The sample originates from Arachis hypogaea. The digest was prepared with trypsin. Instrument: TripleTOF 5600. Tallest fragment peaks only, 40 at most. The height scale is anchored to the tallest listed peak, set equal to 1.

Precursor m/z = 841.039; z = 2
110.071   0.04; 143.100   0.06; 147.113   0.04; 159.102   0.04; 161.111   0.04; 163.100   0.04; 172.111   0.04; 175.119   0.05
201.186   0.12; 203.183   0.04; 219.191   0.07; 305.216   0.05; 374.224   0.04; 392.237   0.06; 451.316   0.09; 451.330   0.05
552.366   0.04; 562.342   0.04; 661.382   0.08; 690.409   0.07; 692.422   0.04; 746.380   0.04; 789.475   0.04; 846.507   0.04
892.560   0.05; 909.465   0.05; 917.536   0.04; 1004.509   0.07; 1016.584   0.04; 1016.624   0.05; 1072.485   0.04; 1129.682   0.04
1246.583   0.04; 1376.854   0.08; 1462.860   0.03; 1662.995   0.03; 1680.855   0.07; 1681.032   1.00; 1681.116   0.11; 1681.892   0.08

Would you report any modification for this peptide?
Yep: an iTRAQ 8-plex tag on the N-terminus and an iTRAQ 8-plex tag on K12.

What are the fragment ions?
* 451.32 = y1
* 690.41 = b5
* 892.56 = y6
* 1129.68 = b10
* 917.54 = b8
* 552.37 = y2
* 789.48 = b6
* 562.34 = b3
* 846.51 = b7

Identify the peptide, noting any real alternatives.
  [+304.2054]-SLGGAVGAVLTK[+304.2054], very high, 99%

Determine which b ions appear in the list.
b3, b5, b6, b7, b8 and b10.

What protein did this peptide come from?
Peptidase S9 prolyl oligopeptidase catalytic domain-containing protein (Ahy_Scaffold9g108577, A0A444WNL5), residues 159 to 170 (other genes whose proteins hold it: 1).

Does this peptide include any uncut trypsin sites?
Missed cleavages: none.